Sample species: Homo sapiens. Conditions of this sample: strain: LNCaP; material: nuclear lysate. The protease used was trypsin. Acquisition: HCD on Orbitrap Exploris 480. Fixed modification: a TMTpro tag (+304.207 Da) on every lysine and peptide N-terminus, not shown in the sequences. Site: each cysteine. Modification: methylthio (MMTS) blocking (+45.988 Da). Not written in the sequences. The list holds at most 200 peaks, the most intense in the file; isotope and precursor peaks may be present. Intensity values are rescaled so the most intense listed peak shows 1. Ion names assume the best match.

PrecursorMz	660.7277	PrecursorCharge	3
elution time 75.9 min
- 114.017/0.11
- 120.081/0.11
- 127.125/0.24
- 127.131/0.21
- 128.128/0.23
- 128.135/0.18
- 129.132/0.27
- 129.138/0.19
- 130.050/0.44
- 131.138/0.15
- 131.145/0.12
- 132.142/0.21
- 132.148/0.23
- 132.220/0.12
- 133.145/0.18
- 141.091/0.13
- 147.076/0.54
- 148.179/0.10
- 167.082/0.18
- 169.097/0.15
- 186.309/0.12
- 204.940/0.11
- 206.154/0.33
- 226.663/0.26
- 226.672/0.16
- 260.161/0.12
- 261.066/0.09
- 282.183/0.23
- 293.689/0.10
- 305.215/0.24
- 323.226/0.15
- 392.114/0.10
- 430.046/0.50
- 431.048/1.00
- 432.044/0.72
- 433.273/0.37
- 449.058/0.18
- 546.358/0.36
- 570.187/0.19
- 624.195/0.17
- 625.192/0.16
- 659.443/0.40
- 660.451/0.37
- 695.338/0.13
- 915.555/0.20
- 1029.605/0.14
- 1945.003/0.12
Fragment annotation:
127.13,tag reporter
127.13,tag reporter
128.13,tag reporter
128.14,tag reporter
129.13,tag reporter
129.14,tag reporter
131.14,tag reporter
131.15,tag reporter
132.14,tag reporter
132.15,tag reporter
133.15,tag reporter
147.08,y1
260.16,y2
282.18,int. LPA
305.22,cleaved tag
433.27,b1
546.36,b2
915.56,b5
1029.61,b6
Candidates, best first: {"QIIQQNPSLLPALLQ": "90%"}
Molecular formula: C84[13C]7H155N21[15N]2O25
Theoretical neutral mass: 1979.1740 Da
Matched intensity: 40%
Bond coverage: 6 of 14
Cleavage: one end was not made by the enzyme